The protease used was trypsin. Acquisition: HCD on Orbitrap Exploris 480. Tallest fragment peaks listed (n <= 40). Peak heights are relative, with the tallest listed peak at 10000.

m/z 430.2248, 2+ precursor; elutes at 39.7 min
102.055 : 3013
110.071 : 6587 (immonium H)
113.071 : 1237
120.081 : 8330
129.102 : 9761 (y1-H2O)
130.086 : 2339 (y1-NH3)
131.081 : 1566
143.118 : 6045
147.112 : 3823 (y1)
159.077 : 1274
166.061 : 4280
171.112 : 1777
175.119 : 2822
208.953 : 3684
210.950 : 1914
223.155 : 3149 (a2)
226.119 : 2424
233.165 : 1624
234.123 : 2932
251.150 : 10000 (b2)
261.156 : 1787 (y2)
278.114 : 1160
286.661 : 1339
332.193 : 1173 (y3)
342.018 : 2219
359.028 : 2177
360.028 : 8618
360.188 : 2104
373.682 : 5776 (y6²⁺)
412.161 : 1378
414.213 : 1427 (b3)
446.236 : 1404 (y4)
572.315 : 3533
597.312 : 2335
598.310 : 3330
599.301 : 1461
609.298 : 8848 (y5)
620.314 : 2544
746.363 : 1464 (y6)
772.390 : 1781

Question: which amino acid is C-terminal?
Lysine, symbol K.

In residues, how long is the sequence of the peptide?
7 residues long.

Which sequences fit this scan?
LHYNANK
ID confidence: high, 99%

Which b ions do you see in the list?
b2 and b3.